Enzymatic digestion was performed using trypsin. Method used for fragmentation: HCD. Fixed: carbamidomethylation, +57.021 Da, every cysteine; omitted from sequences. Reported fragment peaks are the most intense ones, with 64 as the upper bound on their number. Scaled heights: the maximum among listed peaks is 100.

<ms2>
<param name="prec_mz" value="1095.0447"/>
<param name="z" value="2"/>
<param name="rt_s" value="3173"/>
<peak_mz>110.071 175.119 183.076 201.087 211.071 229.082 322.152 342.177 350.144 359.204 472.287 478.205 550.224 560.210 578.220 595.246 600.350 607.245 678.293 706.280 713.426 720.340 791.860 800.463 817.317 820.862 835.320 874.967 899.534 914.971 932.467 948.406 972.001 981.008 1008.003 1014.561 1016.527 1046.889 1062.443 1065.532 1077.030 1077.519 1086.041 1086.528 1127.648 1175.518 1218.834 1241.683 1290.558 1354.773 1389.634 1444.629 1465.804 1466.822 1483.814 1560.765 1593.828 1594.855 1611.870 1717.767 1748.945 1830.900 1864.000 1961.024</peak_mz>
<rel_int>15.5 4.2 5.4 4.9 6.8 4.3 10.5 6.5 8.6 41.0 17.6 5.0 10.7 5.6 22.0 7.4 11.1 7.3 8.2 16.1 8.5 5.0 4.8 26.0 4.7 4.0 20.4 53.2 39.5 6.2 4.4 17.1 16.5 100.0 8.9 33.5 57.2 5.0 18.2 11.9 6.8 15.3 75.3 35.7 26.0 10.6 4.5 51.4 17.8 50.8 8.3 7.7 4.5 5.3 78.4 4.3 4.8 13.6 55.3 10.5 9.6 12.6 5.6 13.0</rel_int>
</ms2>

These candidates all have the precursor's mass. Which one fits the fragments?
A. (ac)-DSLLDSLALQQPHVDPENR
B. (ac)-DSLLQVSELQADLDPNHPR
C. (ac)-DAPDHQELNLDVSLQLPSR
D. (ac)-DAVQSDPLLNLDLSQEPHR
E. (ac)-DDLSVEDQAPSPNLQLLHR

Answer: C, (ac)-DAPDHQELNLDVSLQLPSR. Count the b and y ions that match: 3 for A, 3 for B, 29 for C, 6 for D and 3 for E.

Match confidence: confident
Fragment assignments:
  981.008 y17++
  1483.814 y13
  1086.041 precursor-H2O++
  1016.527 y18++
  1611.870 y14
  874.967 y15++
  1241.683 y11
  1354.773 y12
  359.204 y3
  899.534 y8
  1086.528 precursor-NH3++
  1014.561 y9
  800.463 y7
  1127.648 y10
  578.220 b5
  835.320 b7
  1062.443 b9
  1290.558 b11
  472.287 y4
  948.406 b8
  972.001 y17-H2O++
  706.280 b6
  110.071 imm. H
  1594.855 y14-NH3
  1961.024 y17
  1830.900 b16
  600.350 y5
  550.224 a5
  1175.518 b10
  1748.945 y15
  1008.003 b18++
  350.144 internal PDH
  713.426 y6
  1389.634 b12
  607.245 internal PDHQE
  211.071 b2-H2O
  342.177 y3-NH3
  560.210 b5-H2O
  478.205 internal PDHQ
  201.087 a2
  817.317 b7-H2O
  1465.804 y13-H2O
  229.082 b2
  175.119 y1